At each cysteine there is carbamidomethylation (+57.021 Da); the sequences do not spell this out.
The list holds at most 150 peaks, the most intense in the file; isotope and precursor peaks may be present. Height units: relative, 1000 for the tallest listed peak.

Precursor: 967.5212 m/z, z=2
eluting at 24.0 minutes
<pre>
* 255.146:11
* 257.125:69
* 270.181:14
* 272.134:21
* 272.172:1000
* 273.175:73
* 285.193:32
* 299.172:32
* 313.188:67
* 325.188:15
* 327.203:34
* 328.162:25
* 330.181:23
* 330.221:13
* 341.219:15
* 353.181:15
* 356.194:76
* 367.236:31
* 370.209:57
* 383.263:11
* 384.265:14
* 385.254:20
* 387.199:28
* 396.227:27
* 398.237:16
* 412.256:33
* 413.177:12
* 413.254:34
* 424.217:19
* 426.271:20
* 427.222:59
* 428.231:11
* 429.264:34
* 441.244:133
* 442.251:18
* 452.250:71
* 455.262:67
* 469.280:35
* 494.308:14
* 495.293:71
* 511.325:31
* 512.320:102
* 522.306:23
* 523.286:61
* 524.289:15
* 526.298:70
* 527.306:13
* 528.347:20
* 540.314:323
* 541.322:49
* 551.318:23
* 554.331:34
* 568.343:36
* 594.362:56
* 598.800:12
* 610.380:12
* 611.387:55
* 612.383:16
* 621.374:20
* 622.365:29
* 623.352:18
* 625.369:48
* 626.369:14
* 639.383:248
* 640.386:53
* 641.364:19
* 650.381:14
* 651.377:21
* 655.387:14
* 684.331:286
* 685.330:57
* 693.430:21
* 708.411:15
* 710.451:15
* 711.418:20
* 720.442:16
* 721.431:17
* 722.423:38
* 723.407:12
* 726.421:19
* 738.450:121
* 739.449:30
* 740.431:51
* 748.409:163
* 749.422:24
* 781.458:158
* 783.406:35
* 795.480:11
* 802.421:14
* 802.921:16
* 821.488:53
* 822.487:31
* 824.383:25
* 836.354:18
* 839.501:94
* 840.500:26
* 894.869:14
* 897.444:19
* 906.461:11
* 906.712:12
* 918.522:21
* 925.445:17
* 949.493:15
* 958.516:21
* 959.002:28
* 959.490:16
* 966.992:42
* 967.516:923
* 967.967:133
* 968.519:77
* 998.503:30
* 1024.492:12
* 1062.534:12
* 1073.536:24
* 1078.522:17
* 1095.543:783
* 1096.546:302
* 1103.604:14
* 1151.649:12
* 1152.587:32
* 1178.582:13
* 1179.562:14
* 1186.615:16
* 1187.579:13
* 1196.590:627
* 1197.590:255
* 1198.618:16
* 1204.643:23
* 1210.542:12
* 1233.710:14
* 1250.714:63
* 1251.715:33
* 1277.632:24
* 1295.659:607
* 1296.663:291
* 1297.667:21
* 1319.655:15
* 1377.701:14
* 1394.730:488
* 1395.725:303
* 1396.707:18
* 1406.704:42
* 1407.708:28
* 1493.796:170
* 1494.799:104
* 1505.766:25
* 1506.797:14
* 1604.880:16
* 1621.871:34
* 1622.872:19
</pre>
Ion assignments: 272.172 -> y2; 967.516 -> prec(2+); 1095.543 -> y10; 1196.590 -> y11; 1295.659 -> y12; 1394.730 -> y13; 540.314 -> b6; 1395.725 -> y13 M+1; 1096.546 -> y10 M+1; 1296.663 -> y12 M+1; 684.331 -> y6; 1197.590 -> y11 M+1; 639.383 -> b7; 1493.796 -> y14; 441.244 -> b5; 738.450 -> b8; 1494.799 -> y14 M+1; 512.320 -> a6; 839.501 -> b9; 356.194 -> GAQV internal; 273.175 -> y2 M+1; 257.125 -> GAQ internal; 313.188 -> b4; 1250.714 -> b13; 523.286 -> b6-17; 685.330 -> y6 M+1; 370.209 -> LGAQ internal; 611.387 -> a7; 821.488 -> b9-18; 640.386 -> b7 M+1; 541.322 -> b6 M+1; 783.406 -> y7; 327.203 -> QVV internal; 413.254 -> a5; 1251.715 -> b13 M+1; 285.193 -> a4; 299.172 -> AQV internal; 822.487 -> b9-18 M+1; 739.449 -> b8 M+1; 959.002 -> prec-17(2+); 387.199 -> y3; 840.500 -> b9 M+1; 522.306 -> b6-18; 958.516 -> prec-18(2+); 1297.667 -> y12 M+2; 426.271 -> QVVV internal; 621.374 -> b7-18; 897.444 -> y8; 424.217 -> b5-17; 442.251 -> b5 M+1; 721.431 -> b8-17; 1078.522 -> y10-17; 398.237 -> AQVV internal; 802.921 -> y15-17(2+); 720.442 -> b8-18; 524.289 -> b6-17 M+1; 710.451 -> a8; 1377.701 -> y13-17; 1179.562 -> y11-17; 802.421 -> y15-18(2+); 1178.582 -> y11-18; 1151.649 -> b12; 598.800 -> y11(2+); 255.146 -> y2-17
Putative peptide: ALGAQVVVTPTNVPAEDPR [99%]
Modified residues: none; Chemical formula: C84H140N24O28; Calculated mass: 1933.0269 Da; Intensity explained: 77%; Bonds covered: 11 of 18; Protein match: Cystathionine beta-synthase (MXAN_2041, Q1DAQ3); Species: Myxococcus xanthus; Measured neutral mass: 1933.028 Da; Stretches of unproven order: A1-A4, P10-T11, P14-E16, P18-R19

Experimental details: Derived from Myxococcus xanthus DK 1622. Experimental condition: strain: DK1622 background; material: cells. Peptides were produced with trypsin as the protease. Instrument and fragmentation method: Orbitrap Exploris 480, HCD.